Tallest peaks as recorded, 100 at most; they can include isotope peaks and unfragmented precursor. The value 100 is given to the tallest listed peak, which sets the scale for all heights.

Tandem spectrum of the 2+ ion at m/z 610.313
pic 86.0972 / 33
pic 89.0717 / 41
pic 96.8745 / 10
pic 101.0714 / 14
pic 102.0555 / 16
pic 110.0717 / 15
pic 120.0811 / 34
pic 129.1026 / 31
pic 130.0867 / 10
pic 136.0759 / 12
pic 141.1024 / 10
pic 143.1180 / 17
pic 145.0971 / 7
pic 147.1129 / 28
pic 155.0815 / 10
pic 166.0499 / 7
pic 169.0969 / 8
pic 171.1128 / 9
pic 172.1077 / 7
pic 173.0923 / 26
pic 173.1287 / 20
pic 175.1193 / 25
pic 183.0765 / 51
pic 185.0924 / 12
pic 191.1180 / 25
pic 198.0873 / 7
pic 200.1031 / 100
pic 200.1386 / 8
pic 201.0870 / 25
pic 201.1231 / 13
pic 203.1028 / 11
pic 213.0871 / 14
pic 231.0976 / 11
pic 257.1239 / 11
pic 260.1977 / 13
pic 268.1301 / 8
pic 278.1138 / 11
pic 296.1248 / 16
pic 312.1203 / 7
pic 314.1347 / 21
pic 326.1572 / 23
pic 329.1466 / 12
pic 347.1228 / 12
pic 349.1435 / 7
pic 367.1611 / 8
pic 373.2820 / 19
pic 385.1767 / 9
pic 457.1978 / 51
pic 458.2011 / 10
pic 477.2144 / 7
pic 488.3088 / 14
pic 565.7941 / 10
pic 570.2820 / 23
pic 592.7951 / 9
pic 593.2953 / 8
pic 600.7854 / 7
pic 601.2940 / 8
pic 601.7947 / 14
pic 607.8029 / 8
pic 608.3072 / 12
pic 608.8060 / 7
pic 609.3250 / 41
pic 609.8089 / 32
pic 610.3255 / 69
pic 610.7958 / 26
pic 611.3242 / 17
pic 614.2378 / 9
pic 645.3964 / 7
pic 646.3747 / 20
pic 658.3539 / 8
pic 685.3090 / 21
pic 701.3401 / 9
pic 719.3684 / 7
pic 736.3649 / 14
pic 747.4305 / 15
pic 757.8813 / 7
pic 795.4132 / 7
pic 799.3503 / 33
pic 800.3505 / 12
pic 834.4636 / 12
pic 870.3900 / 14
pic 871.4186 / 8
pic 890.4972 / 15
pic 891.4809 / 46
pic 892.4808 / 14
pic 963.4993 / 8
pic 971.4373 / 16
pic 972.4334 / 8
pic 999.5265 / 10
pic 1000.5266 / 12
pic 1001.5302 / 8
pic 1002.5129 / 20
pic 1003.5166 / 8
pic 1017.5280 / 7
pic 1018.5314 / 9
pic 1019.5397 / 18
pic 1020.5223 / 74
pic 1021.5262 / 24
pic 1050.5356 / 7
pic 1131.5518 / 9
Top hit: AQEGSTGTN(deam)LLK
Certainty: 0.98
Formula: C50H86N14O21
Ions assigned:
  86.0972 immonium L/I
  101.0714 immonium Q
  102.0555 immonium E
  129.1026 y1-18
  130.0867 y1-17
  147.1129 y1
  172.1077 a2
  183.0765 b2-17
  200.1031 b2
  260.1977 y2
  312.1203 b3-17
  329.1466 b3
  373.2820 y3
  488.3088 y4
  565.7941 y11-18^2
  601.7947 p-17^2
  614.2378 b7-17
  646.3747 y6
  747.4305 y7
  834.4636 y8
  891.4809 y9
  892.4808 y9 13C
  1002.5129 y10-18
  1003.5166 y10-18 13C
  1020.5223 y10
  1021.5262 y10 13C
  1131.5518 y11-17

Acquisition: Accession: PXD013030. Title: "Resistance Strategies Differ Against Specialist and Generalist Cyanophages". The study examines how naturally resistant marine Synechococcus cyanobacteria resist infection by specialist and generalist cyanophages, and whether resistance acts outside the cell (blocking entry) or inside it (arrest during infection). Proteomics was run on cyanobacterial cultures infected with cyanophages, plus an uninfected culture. Experimental condition: organism: Synechococcus; treatment: cyanophage infection. Proteins were subjected to digestion with trypsin. Recorded with HCD fragmentation (instrument: Q Exactive).